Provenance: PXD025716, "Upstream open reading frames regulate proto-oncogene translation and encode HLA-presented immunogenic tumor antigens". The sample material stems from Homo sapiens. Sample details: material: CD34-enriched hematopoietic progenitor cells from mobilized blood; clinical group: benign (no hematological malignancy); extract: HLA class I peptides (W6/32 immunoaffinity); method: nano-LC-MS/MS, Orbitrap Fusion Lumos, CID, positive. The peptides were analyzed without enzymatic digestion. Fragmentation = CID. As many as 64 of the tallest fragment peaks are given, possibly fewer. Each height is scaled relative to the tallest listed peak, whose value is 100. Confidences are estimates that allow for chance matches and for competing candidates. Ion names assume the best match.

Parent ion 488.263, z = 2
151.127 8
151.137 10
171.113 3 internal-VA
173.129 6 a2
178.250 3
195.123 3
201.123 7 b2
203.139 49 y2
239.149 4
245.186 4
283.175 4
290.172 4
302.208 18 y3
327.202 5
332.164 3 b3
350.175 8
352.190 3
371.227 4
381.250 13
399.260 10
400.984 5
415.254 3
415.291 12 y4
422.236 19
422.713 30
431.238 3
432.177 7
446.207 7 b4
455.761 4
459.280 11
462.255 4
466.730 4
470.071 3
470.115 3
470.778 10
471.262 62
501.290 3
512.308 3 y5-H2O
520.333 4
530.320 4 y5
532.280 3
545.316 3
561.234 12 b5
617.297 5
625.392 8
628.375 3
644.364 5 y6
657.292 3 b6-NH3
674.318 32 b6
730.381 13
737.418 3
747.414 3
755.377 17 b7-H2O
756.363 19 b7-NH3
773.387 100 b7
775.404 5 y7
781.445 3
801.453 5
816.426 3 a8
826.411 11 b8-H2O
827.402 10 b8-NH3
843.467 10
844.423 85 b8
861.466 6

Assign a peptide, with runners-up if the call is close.
SIMNDLVAL
Certainty: confident, 99%